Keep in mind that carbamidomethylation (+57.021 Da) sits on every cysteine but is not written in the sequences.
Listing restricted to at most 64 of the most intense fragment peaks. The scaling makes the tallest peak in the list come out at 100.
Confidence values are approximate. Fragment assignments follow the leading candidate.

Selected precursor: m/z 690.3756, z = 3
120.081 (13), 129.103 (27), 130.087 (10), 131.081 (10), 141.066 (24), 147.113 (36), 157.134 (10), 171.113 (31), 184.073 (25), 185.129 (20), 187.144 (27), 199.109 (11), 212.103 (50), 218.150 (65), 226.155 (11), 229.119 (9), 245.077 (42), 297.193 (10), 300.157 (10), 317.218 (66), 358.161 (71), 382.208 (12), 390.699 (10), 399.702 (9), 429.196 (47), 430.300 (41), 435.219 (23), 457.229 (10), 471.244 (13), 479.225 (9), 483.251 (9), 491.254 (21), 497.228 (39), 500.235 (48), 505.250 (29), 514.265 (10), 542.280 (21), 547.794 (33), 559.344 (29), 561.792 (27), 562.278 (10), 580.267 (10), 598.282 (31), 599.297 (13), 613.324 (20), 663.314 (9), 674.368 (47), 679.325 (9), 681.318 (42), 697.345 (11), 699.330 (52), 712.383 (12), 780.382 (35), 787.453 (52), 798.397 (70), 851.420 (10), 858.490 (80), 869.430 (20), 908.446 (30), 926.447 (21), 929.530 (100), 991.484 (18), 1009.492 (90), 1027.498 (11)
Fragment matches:
| m/z | ion |
|---|---|
| 129.10 | y1-H2O |
| 130.09 | y1-NH3 |
| 147.11 | y1 |
| 157.13 | internal IA-CO |
| 171.11 | a2 |
| 185.13 | internal IA |
| 199.11 | b2 |
| 212.10 | internal PGG |
| 218.15 | y2 |
| 229.12 | internal LD |
| 245.08 | internal DE |
| 300.16 | internal ALD |
| 317.22 | y3 |
| 358.16 | internal LDE |
| 382.21 | internal PGGGL |
| 429.20 | internal ALDE |
| 430.30 | y4 |
| 457.23 | internal DEIV |
| 471.24 | internal LDEI |
| 483.25 | b6 |
| 559.34 | y5 |
| 580.27 | b7-H2O |
| 598.28 | b7 |
| 674.37 | y6 |
| 681.32 | b8-H2O |
| 699.33 | b8 |
| 780.38 | b9-H2O |
| 787.45 | y7 |
| 798.40 | b9 |
| 851.42 | b10-H2O |
| 858.49 | y8 |
| 869.43 | b10 |
| 908.45 | b11-H2O |
| 926.45 | b11 |
| 929.53 | y9 |
| 1009.49 | b12-H2O |
| 1027.50 | b12 |
Match: TPGGGLDTVAGTIAALDEIVAK
Match confidence: 95%
Other contenders: n/a
Molecular formula: C90H153N23O32
Bonds covered: 17 of 21
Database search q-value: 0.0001
Source protein: Protein disulfide-isomerase erp38 (erp38, Q92249)
Organism: Neurospora crassa
Precursor neutral mass: 2068.105 Da
Order not fixed by the main ion series: T1-P2, G3-L6

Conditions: The sample was obtained from Neurospora crassa. The enzyme used for digestion was trypsin. Spectrometer: Q Exactive.